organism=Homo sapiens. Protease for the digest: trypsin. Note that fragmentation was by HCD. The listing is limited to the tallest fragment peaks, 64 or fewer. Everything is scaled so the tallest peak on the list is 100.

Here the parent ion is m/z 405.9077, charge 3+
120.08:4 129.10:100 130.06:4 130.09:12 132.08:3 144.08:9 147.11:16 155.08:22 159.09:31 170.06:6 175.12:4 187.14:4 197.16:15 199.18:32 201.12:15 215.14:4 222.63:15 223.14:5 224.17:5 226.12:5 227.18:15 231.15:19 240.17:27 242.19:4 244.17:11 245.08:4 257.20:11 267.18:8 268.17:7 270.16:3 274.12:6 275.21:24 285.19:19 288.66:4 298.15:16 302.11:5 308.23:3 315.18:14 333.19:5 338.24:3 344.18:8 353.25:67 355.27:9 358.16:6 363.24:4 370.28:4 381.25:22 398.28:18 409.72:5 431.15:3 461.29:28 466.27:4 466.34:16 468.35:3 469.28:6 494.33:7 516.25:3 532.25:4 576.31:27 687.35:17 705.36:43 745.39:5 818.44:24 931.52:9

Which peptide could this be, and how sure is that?
  [+43.0058]-KILIEDWKK | 99%

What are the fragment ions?
129.10 -> y1-H2O, 705.36 -> y5, 199.18 -> IL-CO internal, 159.09 -> W immonium, 461.29 -> y3, 576.31 -> y4, 818.44 -> y6, 275.21 -> y2, 381.25 -> b3-NH3, 231.15 -> y3++, 285.19 -> b2, 398.28 -> b3, 687.35 -> y5-H2O, 147.11 -> y1, 222.63 -> y3-NH3++, 227.18 -> IL internal, 315.18 -> WK internal, 130.09 -> y1-NH3, 257.20 -> a2, 931.52 -> y7, 344.18 -> y5-H2O++, 267.18 -> b2-H2O, 268.17 -> b2-NH3, 494.33 -> b4-NH3, 358.16 -> IED internal, 274.12 -> DW-CO internal, 409.72 -> y6++, 302.11 -> DW internal, 288.66 -> y4++, 245.08 -> ED internal, 466.27 -> y7++, 370.28 -> a3, 431.15 -> EDW internal

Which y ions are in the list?
y1, y2, y3, y4, y5, y6 and y7.

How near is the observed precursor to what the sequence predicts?
Since the calculated m/z is 405.9080, the error works out to -0.9 ppm.